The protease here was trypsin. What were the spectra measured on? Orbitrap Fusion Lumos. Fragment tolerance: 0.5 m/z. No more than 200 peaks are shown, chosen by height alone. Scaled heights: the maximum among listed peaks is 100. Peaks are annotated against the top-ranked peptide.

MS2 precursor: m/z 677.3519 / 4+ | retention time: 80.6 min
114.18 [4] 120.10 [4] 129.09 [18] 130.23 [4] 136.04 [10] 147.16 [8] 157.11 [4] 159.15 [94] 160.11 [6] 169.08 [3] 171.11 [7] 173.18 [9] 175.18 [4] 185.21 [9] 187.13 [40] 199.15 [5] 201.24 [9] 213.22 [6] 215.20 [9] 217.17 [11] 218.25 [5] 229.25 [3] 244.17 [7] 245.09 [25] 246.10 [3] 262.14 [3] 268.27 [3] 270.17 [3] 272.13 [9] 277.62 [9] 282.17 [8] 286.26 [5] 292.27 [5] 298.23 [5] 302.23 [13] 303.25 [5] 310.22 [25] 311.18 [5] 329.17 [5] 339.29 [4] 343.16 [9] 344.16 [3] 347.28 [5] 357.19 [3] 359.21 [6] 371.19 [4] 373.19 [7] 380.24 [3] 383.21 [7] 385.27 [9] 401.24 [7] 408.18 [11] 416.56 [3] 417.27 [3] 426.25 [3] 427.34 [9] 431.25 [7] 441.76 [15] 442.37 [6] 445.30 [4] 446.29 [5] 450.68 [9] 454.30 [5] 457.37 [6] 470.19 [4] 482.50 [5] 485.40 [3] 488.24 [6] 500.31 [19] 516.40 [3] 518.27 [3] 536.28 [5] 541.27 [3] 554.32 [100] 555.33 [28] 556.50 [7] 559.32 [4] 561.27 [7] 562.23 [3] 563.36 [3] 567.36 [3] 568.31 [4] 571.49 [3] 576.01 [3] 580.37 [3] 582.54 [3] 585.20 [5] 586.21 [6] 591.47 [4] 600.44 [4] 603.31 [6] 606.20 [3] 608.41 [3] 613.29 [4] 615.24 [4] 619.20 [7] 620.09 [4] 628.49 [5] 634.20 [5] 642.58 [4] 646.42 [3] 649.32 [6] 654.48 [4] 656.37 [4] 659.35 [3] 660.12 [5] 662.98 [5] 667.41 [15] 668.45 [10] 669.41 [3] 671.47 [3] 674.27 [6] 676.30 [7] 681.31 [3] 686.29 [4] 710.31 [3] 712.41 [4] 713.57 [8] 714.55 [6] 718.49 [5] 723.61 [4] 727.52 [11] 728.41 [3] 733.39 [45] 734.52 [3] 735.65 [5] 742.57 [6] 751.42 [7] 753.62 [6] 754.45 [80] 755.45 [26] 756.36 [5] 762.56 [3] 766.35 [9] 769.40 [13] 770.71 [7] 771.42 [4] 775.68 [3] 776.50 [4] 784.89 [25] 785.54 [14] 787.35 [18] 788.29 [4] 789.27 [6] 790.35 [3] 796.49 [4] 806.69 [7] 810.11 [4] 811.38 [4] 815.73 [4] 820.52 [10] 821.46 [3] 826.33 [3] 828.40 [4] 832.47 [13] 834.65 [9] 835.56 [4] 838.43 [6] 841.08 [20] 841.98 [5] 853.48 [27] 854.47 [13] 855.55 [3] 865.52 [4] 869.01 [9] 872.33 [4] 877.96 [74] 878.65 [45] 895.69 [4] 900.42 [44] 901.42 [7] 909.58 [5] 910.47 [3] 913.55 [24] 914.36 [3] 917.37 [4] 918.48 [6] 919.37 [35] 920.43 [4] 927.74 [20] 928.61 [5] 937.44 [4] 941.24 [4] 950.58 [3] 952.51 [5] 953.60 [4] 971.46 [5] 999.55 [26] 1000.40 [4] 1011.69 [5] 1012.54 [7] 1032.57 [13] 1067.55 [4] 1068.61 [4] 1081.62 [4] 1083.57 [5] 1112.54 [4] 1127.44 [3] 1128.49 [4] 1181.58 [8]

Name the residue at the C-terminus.
Lysine, symbol K.

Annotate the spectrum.
F immonium (120.10); y1-H2O (129.09); Y immonium (136.04); y1 (147.16); a2 (159.15); b2 (187.13); b3 (302.23); y2 (310.22); y7²⁺ (427.34); b4 (431.25); y4 (554.32); y4 M+1 (555.33); y5 (667.41); b6 (674.27); b13-H2O²⁺ (733.39); y6 (754.45); y6 M+1 (755.45); b7 (789.27); b7 M+1 (790.35); b15²⁺ (820.52); y22³⁺ (841.08); y7 (853.48); y7 M+1 (854.47); b16-H2O²⁺ (869.01); b16²⁺ (877.96); b8-NH3 (900.42); b8-NH3 M+1 (901.42); b8 (917.37); b17²⁺ (927.74); y9 (1067.55)

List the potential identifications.
#1 SVDEQDDKPLKVEGVDVVSLPFYK, probability 99%

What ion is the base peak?
The ion at m/z 554.32 is y4, corresponding to the last 4 residues (PFYK), charge 1+.

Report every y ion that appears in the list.
y1, y2, y4, y5, y6, y7, y9 and y22.